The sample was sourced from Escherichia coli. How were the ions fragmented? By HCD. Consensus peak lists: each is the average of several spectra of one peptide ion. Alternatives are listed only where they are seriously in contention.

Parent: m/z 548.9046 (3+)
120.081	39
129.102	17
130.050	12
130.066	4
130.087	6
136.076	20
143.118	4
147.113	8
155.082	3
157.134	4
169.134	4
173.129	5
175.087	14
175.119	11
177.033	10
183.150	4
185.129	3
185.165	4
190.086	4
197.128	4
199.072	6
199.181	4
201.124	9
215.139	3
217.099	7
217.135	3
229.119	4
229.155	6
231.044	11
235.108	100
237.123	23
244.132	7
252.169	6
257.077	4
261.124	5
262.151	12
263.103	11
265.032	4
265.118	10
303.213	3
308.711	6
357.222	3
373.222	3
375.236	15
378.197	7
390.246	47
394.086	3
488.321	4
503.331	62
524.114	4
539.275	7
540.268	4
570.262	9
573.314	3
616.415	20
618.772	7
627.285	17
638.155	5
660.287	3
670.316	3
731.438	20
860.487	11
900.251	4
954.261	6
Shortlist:
1. DFNC(gsh)EDIISRK | 99%
Elemental formula: C66H105N19O26S2
Intensity explained: 55%
Bond coverage: 8 of 10
Order taken from the database: D1-F2, N3-C4
Ion assignments: 120.08 [imm F], 129.10 [y1-18], 130.09 [y1-17], 147.11 [y1], 173.13 [internal-IS-28], 201.12 [internal-IS], 229.12 [internal-DI], 235.11 [a2], 252.17 [y4^2+], 263.10 [b2], 303.21 [y2], 308.71 [y5^2+], 357.22 [y6-18^2+], 373.22 [y3-17], 390.25 [y3], 503.33 [y4], 616.42 [y5], 731.44 [y6], 860.49 [y7]